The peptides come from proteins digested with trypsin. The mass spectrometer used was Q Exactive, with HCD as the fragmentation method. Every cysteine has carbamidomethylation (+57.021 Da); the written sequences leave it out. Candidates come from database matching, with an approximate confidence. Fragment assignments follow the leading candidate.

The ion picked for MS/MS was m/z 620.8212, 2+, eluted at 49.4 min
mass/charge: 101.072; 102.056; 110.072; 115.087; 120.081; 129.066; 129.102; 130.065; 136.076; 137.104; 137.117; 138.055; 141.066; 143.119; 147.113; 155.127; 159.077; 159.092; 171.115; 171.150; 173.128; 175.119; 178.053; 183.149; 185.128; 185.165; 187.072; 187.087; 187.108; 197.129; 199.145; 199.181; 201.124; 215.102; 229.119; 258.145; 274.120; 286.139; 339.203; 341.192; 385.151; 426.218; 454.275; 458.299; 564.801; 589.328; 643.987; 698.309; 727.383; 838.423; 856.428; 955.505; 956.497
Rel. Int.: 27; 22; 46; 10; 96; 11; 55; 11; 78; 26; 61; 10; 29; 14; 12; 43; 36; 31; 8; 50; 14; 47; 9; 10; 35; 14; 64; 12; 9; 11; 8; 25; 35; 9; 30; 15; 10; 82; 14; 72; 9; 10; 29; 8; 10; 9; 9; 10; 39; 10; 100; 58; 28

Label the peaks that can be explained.
155.127  y1+
341.192  y3+
454.275  y4+
727.383  y6+
856.428  y7+
955.505  y8+
187.072  b2+
286.139  b3+
137.117  y1-H2O+
838.423  y7-H2O+
159.077  a2+
258.145  a3+
102.056  imm E
159.092  imm W

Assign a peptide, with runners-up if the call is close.
ADVVESWIGEK[Label:13C(6)15N(2)]
P(correct): 99%
Competing matches: none close